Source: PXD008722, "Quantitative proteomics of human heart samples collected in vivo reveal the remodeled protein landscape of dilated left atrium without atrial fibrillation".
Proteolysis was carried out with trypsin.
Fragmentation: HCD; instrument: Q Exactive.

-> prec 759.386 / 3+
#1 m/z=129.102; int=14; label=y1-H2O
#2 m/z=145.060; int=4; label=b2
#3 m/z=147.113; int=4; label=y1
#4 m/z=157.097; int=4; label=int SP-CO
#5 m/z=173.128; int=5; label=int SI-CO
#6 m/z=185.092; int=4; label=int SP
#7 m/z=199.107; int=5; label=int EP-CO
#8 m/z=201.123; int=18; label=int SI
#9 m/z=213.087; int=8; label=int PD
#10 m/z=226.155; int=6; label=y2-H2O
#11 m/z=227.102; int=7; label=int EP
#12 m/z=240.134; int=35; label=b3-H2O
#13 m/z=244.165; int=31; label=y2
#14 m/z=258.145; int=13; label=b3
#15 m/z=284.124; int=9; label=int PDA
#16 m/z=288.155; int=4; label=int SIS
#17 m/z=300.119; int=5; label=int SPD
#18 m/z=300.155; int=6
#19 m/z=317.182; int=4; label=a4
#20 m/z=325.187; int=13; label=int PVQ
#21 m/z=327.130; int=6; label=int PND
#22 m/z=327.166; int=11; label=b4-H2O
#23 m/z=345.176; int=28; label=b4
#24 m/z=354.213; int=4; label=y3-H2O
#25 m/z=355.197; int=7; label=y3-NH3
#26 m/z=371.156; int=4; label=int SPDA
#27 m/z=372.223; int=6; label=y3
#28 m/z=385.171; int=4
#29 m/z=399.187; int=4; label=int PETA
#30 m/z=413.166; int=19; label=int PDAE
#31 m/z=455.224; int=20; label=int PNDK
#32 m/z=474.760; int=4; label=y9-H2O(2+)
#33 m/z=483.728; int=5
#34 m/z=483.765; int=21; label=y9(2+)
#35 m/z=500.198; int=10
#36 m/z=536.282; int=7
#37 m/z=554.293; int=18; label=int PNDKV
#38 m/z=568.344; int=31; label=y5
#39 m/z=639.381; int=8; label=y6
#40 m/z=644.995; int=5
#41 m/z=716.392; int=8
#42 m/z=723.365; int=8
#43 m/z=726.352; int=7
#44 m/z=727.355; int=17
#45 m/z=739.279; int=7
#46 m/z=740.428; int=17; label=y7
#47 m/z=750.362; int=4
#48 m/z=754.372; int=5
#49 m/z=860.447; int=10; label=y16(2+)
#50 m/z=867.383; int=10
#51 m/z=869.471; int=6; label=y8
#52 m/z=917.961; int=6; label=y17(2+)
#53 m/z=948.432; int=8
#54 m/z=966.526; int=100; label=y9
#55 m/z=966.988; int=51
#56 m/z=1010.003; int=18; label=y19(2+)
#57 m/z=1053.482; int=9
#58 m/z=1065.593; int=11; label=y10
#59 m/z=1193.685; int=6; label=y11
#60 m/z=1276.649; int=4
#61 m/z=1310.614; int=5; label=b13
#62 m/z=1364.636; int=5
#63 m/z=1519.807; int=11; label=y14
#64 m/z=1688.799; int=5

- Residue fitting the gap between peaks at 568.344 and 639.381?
  The residue matching the gap of 71.037 is alanine (A), residue mass 71.037.

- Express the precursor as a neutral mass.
  It comes to 2275.136 Da, via (m/z − 1.00728) × 3.

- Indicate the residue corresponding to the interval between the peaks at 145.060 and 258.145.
  The separation is 113.085, consistent with leucine or isoleucine (L/I) at residue mass 113.084.

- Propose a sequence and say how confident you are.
  1. GSISPDAEPNDKVPETAPVQPK (prob. 99%)

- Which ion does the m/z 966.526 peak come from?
  The annotation at m/z 966.526 is y9, which stands for the last 9 residues (PETAPVQPK), charge 1+.

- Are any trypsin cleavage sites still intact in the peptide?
  1, namely after K12.